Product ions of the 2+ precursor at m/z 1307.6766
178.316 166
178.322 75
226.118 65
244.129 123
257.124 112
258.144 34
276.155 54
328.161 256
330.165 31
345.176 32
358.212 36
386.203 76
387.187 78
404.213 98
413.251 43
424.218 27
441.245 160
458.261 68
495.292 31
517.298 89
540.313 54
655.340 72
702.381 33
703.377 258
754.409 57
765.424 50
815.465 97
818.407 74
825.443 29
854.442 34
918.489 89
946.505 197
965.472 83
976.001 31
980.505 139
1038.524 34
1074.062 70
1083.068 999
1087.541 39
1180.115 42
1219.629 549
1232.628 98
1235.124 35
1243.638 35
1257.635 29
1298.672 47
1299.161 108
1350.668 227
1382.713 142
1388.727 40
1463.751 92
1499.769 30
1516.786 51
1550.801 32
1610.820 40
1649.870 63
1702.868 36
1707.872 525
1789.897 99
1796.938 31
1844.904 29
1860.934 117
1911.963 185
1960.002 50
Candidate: GAQAIVDVASWQRPAVFDWLQEK - 99%
Molecular formula: C120H180N32O34
Precursor mass error: +1.8 ppm
Cleavages seen: 19 of 22
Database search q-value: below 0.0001
Precursor neutral mass: 2613.339 Da
Order not shown by the fragments: G1-A2, P14-A15, E22-K23
Assigned peaks:
178.316 166 unknown
178.322 75 unknown
226.118 65 unknown
244.129 123 unknown
257.124 112 b3
258.144 34 y2-18
276.155 54 y2
328.161 256 b4
330.165 31 unknown
345.176 32 unknown
358.212 36 unknown
386.203 76 y3-18
387.187 78 y3-17
404.213 98 y3
413.251 43 a5
424.218 27 b5-17
441.245 160 b5
458.261 68 unknown
495.292 31 unknown
517.298 89 y4
540.313 54 b6
655.340 72 b7
702.381 33 unknown
703.377 258 y5
754.409 57 b8
765.424 50 unknown
815.465 97 unknown
818.407 74 y6
825.443 29 b9
854.442 34 unknown
918.489 89 unknown
946.505 197 unknown
965.472 83 y7
976.001 31 unknown
980.505 139 y16^2
1038.524 34 unknown
1074.062 70 unknown
1083.068 999 unknown
1087.541 39 unknown
1180.115 42 unknown
1219.629 549 unknown
1232.628 98 y10
1235.124 35 y21-17^2
1243.638 35 y21^2
1257.635 29 unknown
1298.672 47 prec-18^2
1299.161 108 prec-17^2
1350.668 227 unknown
1382.713 142 b13
1388.727 40 y11
1463.751 92 unknown
1499.769 30 y12-17
1516.786 51 y12
1550.801 32 b15
1610.820 40 unknown
1649.870 63 b16
1702.868 36 y13
1707.872 525 unknown
1789.897 99 y14
1796.938 31 b17
1844.904 29 unknown
1860.934 117 y15
1911.963 185 b18
1960.002 50 y16

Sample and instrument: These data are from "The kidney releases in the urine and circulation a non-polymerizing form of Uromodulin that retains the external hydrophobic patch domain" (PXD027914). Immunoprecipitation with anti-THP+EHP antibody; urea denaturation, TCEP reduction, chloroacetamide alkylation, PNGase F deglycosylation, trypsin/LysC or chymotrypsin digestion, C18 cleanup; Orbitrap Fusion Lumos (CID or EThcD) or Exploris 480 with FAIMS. Experimental condition: organism: Homo sapiens; method: Orbitrap Fusion Lumos, trypsin digest, EThcD. Proteins were subjected to digestion with trypsin. Fragmented using HCD.